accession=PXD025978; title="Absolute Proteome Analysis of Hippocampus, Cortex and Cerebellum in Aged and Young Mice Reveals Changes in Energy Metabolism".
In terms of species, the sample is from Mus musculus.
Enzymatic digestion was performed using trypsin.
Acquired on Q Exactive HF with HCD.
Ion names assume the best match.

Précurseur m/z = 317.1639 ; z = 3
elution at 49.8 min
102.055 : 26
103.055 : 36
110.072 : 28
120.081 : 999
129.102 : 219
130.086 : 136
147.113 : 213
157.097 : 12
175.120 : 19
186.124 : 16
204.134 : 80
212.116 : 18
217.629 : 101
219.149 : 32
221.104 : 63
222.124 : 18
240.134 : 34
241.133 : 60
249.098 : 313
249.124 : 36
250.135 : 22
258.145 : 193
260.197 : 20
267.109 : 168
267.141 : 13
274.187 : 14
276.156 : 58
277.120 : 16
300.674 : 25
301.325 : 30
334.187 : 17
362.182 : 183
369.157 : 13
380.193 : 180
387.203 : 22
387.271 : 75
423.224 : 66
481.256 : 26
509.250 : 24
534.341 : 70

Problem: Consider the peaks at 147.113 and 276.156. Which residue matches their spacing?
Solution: Measured gap 129.043 versus residue mass 129.043: a match to glutamate (E).

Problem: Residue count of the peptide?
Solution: Number of residues: 7.

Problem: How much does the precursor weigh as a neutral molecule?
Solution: The calculation (m/z − 1.00728) × 3 returns 948.470 Da.

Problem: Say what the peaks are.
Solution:
ion	m/z
y(1) +K	147.113
y(2) +E	276.156
y(3) +F	423.224
y(3)^2+	212.116
b(2) +EH	267.109
b(3) +L	380.193
y(1)-18	129.102
y(1)-17	130.086
y(2)-18	258.145
b(2)-18	249.098
b(3)-18	362.182
b(4)-18	509.250
a(1)	102.055
int(FE-28)	249.124
int(FE)	277.120
H immonium	110.072
F immonium	120.081

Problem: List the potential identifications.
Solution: EHLFFEK - 99%

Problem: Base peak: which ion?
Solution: The peak at m/z 120.081 is assigned to F immonium, which represents the immonium ion of phenylalanine.